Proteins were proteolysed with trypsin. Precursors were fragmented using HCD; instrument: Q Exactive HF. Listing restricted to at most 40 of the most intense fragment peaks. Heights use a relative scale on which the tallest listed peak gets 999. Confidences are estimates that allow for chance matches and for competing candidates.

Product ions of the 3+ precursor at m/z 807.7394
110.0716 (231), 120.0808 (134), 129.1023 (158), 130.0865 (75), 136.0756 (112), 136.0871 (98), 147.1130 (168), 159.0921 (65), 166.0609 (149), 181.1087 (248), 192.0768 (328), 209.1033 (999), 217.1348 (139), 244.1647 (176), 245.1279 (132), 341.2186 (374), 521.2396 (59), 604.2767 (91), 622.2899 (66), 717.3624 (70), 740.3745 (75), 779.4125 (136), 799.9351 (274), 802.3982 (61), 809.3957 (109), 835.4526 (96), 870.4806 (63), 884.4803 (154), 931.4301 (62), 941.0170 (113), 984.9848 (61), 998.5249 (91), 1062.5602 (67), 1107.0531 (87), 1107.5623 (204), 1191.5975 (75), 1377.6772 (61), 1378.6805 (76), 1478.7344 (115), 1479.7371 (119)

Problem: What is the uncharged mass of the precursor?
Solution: (m/z − 1.00728) × 3 = 2420.196 Da.

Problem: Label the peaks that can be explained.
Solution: y1 +K at 147.11; y2 +P at 244.16; y3 +P at 341.22; y7 at 835.45; y9 +NL at 1062.56; y10 +E at 1191.60; y11 +W at 1377.68; y12 +T at 1478.73; y16(2+) at 984.98; y18(2+) +PF at 1107.05; b2 +AH at 209.10; y1-18 at 129.10; y1-17 at 130.09; a2 at 181.11; internal PF-28 at 217.13; internal PF at 245.13; internal PFFE at 521.24; internal PFFET at 622.29; imm H at 110.07; imm F at 120.08; imm W at 159.09; y18(2+)+i at 1107.56; y11+i at 1378.68; y12+i at 1479.74

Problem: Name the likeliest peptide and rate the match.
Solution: AHPFFETITWENLHQQTPPK, 99%